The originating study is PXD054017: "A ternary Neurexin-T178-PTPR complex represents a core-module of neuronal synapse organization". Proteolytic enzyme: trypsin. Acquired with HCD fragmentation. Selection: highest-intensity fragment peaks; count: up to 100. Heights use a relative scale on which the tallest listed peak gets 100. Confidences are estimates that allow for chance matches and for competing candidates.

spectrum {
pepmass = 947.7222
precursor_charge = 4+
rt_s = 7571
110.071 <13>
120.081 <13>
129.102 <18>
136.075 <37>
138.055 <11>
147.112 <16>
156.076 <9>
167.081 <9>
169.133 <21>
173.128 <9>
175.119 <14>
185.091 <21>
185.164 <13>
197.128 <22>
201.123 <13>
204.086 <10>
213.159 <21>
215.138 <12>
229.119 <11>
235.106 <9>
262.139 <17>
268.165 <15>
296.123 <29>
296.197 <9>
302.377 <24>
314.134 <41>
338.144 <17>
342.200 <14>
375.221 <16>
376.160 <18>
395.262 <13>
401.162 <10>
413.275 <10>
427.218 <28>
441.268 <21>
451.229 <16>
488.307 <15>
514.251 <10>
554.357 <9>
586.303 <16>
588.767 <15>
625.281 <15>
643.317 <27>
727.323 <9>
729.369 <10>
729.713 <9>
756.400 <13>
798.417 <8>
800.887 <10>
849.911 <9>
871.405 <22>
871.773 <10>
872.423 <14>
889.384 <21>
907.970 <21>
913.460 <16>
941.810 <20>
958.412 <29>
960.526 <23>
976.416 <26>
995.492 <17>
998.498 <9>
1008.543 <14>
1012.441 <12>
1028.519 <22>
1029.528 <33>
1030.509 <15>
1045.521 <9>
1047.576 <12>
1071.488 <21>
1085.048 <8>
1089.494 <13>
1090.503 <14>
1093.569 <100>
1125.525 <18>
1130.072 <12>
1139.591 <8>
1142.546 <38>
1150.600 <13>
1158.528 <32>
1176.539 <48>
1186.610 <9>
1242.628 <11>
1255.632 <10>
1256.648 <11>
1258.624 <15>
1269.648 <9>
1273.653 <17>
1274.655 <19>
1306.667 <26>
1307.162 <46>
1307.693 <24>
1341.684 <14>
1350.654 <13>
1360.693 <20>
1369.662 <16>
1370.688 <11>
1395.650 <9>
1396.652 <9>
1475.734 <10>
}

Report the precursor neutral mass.
From (m/z − 1.00728) × 4 we get 3786.860 Da.

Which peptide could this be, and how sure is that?
- AEHIC[Propionamide]TYSLSPSELPVASVEKDSPESPFEVIIDK 90%

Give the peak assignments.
{"y1": 147.112, "y2": 262.139, "y3": 375.221, "y4": 488.307, "y8": 960.526, "y9": 1047.576, "y11": 1273.653, "y12": 1360.693, "y13": 1475.734, "y18^2": 995.492, "y20^2": 1093.569, "y20^3": 729.369, "b3": 338.144, "b4": 451.229, "b5": 625.281, "b7": 889.384, "b8": 976.416, "b9": 1089.494, "b10": 1176.539, "b10^2": 588.767, "b19^2": 1028.519, "b24^2": 1306.667, "b24^3": 871.405, "y1-H2O": 129.102, "y9-H2O": 1029.528, "y9-NH3": 1030.509, "y11-H2O": 1255.632, "y11-NH3": 1256.648, "y16-NH3^2": 907.970, "y20-NH3^2": 1085.048, "y25-NH3^2": 1341.684, "b8-H2O": 958.412, "b9-H2O": 1071.488, "b10-H2O": 1158.528, "internal-SP-H2O": 167.081, "internal-PV-CO": 169.133, "internal-SL-CO": 173.128, "internal-SP": 185.091, "internal-VI-CO": 185.164, "internal-PV": 197.128, "internal-SL": 201.123, "internal-VI": 213.159, "internal-VE": 229.119, "internal-PVA": 268.165, "internal-PSE-H2O": 296.123, "internal-PSE": 314.134, "internal-EVI": 342.200, "internal-SPSE": 401.162, "internal-PSEL": 427.218, "internal-VIID": 441.268, "H immonium": 110.071, "F immonium": 120.081, "Y immonium": 136.075, "y20^3 M+1": 729.713, "b9 M+1": 1090.503, "y11 M+1": 1274.655, "b24^2 M+1": 1307.162}

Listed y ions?
y1, y2, y3, y4, y8, y9, y11, y12, y13, y18 and y20.

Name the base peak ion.
m/z 1093.569 is identified as y20^2, representing the last 20 residues (PVASVEKDSPESPFEVIIDK), charge 2+.